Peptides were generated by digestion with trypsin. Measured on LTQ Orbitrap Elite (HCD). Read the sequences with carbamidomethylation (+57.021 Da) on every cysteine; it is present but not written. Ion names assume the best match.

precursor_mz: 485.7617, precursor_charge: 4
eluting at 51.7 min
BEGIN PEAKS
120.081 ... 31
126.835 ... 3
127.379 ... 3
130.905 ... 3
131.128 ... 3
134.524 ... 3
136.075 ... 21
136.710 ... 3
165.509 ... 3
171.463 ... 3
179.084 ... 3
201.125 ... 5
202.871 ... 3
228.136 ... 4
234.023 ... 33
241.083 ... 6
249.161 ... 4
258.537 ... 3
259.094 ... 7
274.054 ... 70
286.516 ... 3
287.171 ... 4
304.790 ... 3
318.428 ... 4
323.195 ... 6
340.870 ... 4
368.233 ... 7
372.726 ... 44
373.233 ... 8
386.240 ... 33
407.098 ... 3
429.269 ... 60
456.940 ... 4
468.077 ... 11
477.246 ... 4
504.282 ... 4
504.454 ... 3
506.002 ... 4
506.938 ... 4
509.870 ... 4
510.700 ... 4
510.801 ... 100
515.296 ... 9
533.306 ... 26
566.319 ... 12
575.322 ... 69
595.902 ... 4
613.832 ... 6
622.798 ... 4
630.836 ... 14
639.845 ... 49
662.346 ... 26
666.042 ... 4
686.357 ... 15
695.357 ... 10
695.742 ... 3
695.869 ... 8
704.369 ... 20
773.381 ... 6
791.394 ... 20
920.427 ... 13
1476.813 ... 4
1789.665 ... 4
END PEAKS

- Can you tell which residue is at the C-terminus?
  Arginine [R].

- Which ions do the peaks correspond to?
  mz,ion
323.195,y5^2
372.726,y6^2
429.269,y7^2
286.516,y7^3
510.801,y8^2
340.870,y8^3
575.322,y9^2
639.845,y10^2
704.369,y11^2
287.171,b3
386.240,b4
533.306,b5
662.346,b6
791.394,b7
920.427,b8
566.319,y9-H2O^2
630.836,y10-H2O^2
695.357,y11-H2O^2
368.233,b4-H2O
515.296,b5-H2O
773.381,b7-H2O
201.125,TV internal
241.083,EE-H2O internal
259.094,EE internal
120.081,Imm-F
136.075,Imm-Y

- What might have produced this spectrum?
  KGTVFEEEYLVNSLRR (prob. 99%)

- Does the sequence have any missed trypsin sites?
  2 (after K1 and R15).